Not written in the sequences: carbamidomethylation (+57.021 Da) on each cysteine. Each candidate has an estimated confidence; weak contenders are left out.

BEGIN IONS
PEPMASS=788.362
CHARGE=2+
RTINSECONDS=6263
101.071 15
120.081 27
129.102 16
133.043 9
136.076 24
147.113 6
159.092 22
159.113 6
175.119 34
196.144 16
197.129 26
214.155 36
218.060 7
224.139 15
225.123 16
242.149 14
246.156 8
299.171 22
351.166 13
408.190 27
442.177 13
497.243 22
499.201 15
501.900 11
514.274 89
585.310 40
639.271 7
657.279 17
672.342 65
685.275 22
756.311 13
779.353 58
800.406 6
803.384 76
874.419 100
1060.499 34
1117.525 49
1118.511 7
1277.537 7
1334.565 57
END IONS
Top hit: QLGCGWAMSAPGNAR (confidence 99%)
Mods: only the fixed ones
Formula: C65H102N22O20S2
Calculated monoisotopic mass: 1574.7082 Da
Bonds covered: 11 of 14
Organism: Homo sapiens
Observed mass: 1574.709 Da
Fragment assignments: a1 at 101.07; imm. C(cam) at 133.04; imm. W at 159.09; y1 at 175.12; a2 at 214.16; internal-GC at 218.06; b2-H2O at 224.14; b2-NH3 at 225.12; b2 at 242.15; y2 at 246.16; b3 at 299.17; b4-NH3 at 442.18; y5-NH3 at 497.24; b5-NH3 at 499.20; y5 at 514.27; y6 at 585.31; y7 at 672.34; b6-NH3 at 685.28; b7-NH3 at 756.31; prec-H2O²⁺ at 779.35; y8 at 803.38; y9 at 874.42; y10 at 1060.50; y11 at 1117.53; y13 at 1334.57

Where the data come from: The study's record names Mycobacterium tuberculosis and Homo sapiens. Experimental condition: extract: FASP tryptic digest. The proteins had been digested by trypsin. Peptides were fragmented with HCD and the spectra were recorded on Q Exactive.